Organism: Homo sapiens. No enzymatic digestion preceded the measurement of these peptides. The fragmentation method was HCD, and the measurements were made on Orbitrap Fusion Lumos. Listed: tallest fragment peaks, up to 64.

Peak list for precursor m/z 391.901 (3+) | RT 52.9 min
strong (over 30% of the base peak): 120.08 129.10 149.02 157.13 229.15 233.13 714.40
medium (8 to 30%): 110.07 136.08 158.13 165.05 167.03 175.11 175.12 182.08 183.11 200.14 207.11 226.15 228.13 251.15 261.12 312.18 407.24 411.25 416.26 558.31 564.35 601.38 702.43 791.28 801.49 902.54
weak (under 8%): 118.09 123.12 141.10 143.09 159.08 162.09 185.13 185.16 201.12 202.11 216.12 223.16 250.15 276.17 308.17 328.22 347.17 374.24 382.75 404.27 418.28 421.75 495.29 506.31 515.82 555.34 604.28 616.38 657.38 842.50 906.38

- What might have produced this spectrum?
  #1 AIFKGVFVHR	very strong, 99%

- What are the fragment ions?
  immonium H (110.07), immonium F (120.08), a2 (157.13), y1 (175.12), b2 (185.13), b5-18^2 (250.15), y2 (312.18), y3 (411.25), y7^2 (421.75), y8^2 (495.29), y4 (558.31), b6 (616.38), y5 (657.38), y6 (714.40), y7 (842.50)